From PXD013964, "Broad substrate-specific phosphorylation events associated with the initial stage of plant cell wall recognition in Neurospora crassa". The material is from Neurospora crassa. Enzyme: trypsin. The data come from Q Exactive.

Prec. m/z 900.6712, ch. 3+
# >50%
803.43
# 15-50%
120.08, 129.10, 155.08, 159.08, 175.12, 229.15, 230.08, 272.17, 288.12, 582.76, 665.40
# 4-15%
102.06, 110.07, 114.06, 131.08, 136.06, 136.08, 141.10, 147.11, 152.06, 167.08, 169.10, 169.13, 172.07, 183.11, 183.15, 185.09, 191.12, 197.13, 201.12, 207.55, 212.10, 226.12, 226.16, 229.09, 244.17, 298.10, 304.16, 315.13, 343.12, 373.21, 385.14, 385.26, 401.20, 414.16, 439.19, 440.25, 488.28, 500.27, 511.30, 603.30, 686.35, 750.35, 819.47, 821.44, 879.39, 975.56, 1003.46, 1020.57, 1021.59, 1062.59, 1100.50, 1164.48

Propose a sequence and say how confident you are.
SAEIVVDS(ph)DES(ph)DEPGMEM(ox)DALER (confidence 99%)

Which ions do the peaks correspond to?
102.06: E immonium, 131.08: a2, 159.08: b2, 175.12: y1, 288.12: b3, 304.16: y2, 401.20: b4, 488.28: y4, 500.27: b5, 582.76: y10^2, 750.35: y6, 879.39: y7, 1003.46: y9-CH4SO, 1100.50: y10-CH4SO

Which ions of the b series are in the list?
b2, b3, b4 and b5.

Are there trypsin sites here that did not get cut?
Zero.